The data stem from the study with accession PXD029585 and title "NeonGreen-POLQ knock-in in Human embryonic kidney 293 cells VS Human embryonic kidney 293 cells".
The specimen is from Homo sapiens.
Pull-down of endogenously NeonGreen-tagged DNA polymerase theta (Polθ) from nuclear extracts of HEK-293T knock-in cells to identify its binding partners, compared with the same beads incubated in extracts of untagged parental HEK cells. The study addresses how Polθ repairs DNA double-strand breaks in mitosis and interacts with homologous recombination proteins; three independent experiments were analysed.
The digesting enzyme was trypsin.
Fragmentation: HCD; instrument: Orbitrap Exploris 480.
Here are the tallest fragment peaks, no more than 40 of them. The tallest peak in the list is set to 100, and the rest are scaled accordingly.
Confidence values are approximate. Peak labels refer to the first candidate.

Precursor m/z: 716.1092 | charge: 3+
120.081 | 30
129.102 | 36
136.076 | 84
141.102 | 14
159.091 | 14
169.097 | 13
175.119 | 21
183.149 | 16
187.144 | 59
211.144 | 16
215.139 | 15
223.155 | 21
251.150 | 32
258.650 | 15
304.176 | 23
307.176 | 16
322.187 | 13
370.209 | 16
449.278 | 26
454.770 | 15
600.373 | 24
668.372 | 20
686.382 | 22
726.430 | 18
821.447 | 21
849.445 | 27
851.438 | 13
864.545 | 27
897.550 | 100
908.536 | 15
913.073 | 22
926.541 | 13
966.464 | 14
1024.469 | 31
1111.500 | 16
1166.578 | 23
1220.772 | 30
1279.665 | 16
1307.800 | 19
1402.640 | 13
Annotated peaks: 897.550 y(8); 251.150 b(2); 1220.772 y(11); 864.545 y(16)++; 449.278 y(8)++; 304.176 b(3)-H2O; 913.073 y(17)++; 223.155 a(2); 175.119 y(1); 1307.800 y(12); 726.430 b(7); 211.144 int(PL); 307.176 b(6)++; 183.149 int(PL-CO); 454.770 b(9)-H2O++; 908.536 b(9)-H2O; 258.650 b(5)++; 141.102 int(AP-CO); 322.187 b(3); 169.097 int(AP); 926.541 b(9)
Suggested sequence: HLAPPPLLSPLLPSIKPTVR 99%
Modified residues: none
Chemical formula: C102H172N26O24
Theoretical neutral mass: 2145.3038 Da
Matched intensity: 50%
Bond coverage: 10 of 19
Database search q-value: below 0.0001
Species: Homo sapiens
Precursor neutral mass: 2145.306 Da